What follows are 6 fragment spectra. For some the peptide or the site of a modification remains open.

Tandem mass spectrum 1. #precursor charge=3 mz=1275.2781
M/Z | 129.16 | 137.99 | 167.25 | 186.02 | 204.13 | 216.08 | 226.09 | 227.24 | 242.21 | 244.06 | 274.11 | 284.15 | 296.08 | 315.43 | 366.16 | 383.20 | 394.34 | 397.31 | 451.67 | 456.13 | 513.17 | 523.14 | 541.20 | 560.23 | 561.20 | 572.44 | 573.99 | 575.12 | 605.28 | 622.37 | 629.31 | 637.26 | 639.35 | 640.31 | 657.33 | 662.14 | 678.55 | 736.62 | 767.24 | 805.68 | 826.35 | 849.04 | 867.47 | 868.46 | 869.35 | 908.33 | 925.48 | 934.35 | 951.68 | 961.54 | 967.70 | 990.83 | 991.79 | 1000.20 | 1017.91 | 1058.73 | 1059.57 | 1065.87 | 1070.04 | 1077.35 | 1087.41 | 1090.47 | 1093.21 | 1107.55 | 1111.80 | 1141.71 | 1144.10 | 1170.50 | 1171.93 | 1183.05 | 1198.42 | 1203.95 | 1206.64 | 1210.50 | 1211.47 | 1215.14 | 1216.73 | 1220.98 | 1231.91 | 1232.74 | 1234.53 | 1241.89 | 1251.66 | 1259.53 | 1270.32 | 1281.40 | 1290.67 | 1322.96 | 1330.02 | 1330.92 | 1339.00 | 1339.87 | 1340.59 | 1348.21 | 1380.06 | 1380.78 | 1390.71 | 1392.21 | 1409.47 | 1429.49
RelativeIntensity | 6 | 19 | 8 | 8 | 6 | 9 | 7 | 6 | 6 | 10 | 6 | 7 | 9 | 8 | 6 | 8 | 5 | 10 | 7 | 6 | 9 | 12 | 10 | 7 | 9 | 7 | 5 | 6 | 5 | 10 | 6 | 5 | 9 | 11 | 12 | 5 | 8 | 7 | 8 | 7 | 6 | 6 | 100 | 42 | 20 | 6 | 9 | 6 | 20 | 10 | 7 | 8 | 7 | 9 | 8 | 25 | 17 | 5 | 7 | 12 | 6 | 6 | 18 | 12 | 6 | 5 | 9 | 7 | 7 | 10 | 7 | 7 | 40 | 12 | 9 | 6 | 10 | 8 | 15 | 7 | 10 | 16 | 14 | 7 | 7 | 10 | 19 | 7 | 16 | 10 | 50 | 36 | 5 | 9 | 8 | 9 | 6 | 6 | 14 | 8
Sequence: unassigned

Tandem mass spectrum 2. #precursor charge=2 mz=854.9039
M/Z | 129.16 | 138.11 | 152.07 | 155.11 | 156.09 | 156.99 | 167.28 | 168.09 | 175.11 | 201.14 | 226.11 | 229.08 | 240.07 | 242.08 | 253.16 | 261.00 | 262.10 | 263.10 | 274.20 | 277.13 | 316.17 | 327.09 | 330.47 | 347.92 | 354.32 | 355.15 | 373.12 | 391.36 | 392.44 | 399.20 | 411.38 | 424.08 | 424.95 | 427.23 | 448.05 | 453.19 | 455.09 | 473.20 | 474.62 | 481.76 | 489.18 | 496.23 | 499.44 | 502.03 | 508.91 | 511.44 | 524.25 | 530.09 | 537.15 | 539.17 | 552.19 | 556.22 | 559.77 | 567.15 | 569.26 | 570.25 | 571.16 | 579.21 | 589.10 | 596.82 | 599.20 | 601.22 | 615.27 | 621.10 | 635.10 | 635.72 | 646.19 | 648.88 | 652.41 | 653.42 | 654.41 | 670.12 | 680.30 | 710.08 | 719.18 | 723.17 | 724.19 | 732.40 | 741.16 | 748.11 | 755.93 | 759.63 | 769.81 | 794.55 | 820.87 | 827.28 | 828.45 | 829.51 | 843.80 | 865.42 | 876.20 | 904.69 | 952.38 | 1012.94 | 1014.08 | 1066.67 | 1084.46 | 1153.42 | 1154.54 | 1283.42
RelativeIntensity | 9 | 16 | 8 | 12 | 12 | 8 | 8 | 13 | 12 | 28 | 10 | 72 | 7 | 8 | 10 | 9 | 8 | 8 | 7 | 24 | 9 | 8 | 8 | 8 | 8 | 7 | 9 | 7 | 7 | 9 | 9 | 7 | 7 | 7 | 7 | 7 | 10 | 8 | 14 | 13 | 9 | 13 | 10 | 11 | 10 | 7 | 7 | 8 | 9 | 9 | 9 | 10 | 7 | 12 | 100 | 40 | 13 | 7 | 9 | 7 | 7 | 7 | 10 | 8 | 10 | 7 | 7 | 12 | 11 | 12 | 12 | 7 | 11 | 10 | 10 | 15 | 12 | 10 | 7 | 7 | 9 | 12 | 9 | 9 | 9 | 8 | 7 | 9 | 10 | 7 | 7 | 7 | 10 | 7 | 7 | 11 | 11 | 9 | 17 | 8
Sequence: none found

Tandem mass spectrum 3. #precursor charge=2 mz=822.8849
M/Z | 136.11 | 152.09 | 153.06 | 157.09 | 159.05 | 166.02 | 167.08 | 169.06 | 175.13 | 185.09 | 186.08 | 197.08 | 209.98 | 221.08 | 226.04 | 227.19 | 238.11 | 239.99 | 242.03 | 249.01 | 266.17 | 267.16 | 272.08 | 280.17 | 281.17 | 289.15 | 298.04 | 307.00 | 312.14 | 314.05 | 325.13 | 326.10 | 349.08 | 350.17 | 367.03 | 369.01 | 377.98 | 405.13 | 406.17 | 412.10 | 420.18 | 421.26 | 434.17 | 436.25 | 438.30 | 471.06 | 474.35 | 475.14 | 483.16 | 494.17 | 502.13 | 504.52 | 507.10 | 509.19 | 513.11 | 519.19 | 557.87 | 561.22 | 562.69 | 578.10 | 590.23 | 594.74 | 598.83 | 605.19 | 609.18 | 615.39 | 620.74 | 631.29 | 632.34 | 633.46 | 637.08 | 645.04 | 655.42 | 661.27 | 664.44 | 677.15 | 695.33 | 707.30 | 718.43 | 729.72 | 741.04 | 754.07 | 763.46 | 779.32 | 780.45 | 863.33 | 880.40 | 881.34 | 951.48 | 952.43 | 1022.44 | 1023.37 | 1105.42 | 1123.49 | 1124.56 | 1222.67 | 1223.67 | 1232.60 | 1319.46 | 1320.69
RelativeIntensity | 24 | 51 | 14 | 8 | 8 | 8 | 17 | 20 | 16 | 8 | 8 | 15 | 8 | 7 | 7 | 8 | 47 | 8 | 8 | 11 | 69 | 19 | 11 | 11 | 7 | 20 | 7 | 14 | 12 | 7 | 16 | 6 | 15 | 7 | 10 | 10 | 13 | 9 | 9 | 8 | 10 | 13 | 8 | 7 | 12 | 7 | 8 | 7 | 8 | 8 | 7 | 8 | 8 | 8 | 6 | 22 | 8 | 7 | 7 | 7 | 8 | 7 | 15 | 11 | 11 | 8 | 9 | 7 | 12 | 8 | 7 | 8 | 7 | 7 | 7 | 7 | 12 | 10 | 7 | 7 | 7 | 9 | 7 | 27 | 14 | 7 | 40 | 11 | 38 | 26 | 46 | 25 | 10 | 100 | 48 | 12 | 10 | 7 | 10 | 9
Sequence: ASS[Phospho]PVTAATFITENR
Match probability: 0.90
Could also be: AS[Phospho]SPVTAATFITENR, probability 0.05
Localization is not certain.
Marked peaks (top candidate): 175.13 [y1], 289.15 [y2], 519.19 [y4], 632.34 [y5], 779.32 [y6], 880.40 [y7], 951.48 [y8], 1022.44 [y9], 1123.49 [y10], 1222.67 [y11], 159.05 [b2], 157.09 [y1-H2O], 272.08 [y2-NH3], 502.13 [y4-NH3], 863.33 [y7-NH3], 325.13 [b4-H3PO4], 405.13 [b4-H2O], 605.19 [b6-H2O], 298.04 [a3], 494.17 [a5], 780.45 [y6 iso1], 881.34 [y7 iso1], 952.43 [y8 iso1], 1023.37 [y9 iso1], 1124.56 [y10 iso1], 1223.67 [y11 iso1]

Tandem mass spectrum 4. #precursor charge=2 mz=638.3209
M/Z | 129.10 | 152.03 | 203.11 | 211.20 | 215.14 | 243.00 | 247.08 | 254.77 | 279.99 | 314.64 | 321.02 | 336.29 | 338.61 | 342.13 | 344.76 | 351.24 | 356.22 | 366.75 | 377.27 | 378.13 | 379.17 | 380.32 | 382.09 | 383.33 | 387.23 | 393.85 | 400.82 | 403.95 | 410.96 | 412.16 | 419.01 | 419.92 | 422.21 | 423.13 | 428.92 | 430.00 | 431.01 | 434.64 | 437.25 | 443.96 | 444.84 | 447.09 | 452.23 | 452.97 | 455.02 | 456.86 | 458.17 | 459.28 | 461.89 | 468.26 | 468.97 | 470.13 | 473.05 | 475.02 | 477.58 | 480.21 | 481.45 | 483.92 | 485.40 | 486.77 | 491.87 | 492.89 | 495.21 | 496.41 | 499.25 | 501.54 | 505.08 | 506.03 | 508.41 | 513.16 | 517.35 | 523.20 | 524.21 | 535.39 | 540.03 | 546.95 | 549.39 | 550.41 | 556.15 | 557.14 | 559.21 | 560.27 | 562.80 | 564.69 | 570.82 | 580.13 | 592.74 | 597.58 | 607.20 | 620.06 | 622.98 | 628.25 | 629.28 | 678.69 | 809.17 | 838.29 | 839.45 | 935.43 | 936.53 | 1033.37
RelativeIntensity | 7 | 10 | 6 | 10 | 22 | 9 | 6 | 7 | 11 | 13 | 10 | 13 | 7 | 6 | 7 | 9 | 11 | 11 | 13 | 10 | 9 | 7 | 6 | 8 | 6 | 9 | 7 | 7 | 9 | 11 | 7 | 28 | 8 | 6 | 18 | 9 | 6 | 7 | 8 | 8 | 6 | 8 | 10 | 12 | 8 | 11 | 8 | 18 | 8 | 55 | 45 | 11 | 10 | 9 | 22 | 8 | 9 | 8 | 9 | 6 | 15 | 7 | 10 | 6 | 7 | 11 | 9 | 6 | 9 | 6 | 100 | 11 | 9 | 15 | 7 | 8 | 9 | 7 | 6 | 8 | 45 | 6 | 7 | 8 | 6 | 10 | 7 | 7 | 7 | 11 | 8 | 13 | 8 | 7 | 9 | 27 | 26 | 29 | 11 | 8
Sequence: ELPPLS[Phospho]PSLSR
Match probability: 0.98
Marked peaks: 559.21 [y5], 468.97 [y8++], 1033.37 [y9], 517.35 [y9++], 243.00 [b2], 437.25 [b4], 628.25 [y6-H3PO4], 935.43 [y9-H3PO4], 468.26 [y9-H3PO4++], 215.14 [a2], 560.27 [y5 iso1]

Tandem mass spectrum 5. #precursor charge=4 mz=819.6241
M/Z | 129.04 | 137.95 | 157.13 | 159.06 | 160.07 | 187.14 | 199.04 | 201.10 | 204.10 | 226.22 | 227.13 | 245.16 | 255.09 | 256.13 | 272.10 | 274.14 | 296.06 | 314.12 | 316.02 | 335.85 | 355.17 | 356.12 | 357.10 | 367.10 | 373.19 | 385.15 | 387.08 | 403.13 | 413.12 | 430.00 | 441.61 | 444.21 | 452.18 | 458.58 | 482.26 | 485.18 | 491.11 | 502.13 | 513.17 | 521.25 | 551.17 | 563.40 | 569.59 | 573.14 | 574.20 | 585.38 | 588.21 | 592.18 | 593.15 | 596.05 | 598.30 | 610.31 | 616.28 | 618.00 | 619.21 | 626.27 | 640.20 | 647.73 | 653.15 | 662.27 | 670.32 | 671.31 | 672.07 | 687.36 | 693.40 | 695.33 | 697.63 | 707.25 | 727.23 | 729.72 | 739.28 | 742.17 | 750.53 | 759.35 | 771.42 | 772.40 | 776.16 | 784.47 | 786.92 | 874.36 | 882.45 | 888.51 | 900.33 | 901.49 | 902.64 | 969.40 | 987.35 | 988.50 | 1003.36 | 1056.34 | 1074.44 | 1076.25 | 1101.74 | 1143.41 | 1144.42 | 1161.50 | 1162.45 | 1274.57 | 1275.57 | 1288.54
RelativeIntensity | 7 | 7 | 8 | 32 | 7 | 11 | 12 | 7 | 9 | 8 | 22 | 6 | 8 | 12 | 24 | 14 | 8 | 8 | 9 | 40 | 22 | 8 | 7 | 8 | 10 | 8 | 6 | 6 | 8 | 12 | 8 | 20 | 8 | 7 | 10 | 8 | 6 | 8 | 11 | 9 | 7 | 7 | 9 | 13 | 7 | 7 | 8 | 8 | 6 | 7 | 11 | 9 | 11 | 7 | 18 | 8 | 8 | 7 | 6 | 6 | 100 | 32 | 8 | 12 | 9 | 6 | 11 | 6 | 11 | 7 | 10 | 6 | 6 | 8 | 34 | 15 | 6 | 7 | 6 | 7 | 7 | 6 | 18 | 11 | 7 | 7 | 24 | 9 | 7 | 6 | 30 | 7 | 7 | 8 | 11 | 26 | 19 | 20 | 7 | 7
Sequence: VSWENPS[Phospho]PEKPSAPESAQLSSSETPEATPR
Match probability: 0.40
Could also be: VSWENPSPEKPS[Phospho]APESAQLSSSETPEATPR, probability 0.30; VSWENPSPEKPSAPES[Phospho]AQLSSSETPEATPR, probability 0.25
Localization is not certain.
Marked peaks (top candidate): 272.10 [y2], 373.19 [y3], 444.21 [y4], 573.14 [y5], 670.32 [y6], 335.85 [y6++], 771.42 [y7], 900.33 [y8], 987.35 [y9], 1074.44 [y10], 1161.50 [y11], 1274.57 [y12], 502.13 [b4], 616.28 [b5], 157.13 [y1-H2O], 255.09 [y2-NH3], 882.45 [y8-H2O], 969.40 [y9-H2O], 1144.42 [y11-NH3], 598.30 [b5-H2O], 695.33 [b6-H2O], 888.51 [b17-H3PO4++], 588.21 [a5], 187.14 [b2 or y3++], 355.17 [b3-H2O or y3-H2O], 159.06 [imm W], 671.31 [y6 iso1], 772.40 [y7 iso1], 901.49 [y8 iso1], 988.50 [y9 iso1], 1162.45 [y11 iso1], 1275.57 [y12 iso1]

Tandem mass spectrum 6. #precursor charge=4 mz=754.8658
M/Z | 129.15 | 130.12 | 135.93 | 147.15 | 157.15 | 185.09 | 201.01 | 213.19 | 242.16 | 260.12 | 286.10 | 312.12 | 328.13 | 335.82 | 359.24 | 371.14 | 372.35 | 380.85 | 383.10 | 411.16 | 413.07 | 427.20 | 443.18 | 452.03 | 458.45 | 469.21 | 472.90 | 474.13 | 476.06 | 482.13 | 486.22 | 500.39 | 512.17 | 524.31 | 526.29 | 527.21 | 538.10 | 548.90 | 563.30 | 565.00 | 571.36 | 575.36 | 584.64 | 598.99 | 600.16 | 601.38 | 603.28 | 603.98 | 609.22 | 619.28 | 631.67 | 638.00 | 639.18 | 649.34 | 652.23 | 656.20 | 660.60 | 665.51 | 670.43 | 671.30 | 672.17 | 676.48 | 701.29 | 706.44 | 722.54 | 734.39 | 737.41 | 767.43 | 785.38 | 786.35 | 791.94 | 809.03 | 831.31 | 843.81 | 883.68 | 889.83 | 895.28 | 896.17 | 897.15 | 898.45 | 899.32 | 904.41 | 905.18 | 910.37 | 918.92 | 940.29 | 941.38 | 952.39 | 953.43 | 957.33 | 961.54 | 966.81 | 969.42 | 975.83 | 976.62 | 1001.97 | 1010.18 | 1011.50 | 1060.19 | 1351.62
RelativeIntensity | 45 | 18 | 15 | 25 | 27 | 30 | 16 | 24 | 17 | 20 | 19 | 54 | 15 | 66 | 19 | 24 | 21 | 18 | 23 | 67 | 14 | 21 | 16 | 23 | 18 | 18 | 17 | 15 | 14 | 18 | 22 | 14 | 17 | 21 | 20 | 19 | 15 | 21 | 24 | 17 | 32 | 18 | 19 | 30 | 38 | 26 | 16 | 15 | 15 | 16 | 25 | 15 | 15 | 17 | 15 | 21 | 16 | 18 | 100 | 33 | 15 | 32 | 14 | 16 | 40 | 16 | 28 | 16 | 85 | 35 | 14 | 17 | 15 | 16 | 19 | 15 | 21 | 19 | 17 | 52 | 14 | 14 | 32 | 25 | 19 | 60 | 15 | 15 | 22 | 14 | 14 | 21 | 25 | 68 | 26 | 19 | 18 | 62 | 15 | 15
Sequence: IKEEVLS[Phospho]ESETEAHQDAAALDPDVVIK
Match probability: 0.85
Could also be: IKEEVLSES[Phospho]ETEAHQDAAALDPDVVIK, probability 0.15
Localization is not certain.
Marked peaks (top candidate): 147.15 [y1], 260.12 [y2], 359.24 [y3], 458.45 [y4], 670.43 [y6], 335.82 [y6++], 785.38 [y7], 898.45 [y8], 969.42 [y9], 961.54 [y18++], 371.14 [b3], 500.39 [b4], 953.43 [b16++], 1060.19 [b19++], 129.15 [y1-H2O], 482.13 [b4-H2O], 910.37 [b8-H3PO4], 904.41 [b16-H3PO4++], 940.29 [b17-H3PO4++], 975.83 [b18-H3PO4++], 242.16 [b2 or y2-H2O], 671.30 [y6 iso1], 786.35 [y7 iso1], 899.32 [y8 iso1]

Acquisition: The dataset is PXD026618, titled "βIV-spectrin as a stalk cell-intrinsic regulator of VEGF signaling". Taxonomy: Mus musculus. The instrument used was Orbitrap Fusion Lumos. Fragments were measured at unit resolution, so match them within 0.5 m/z.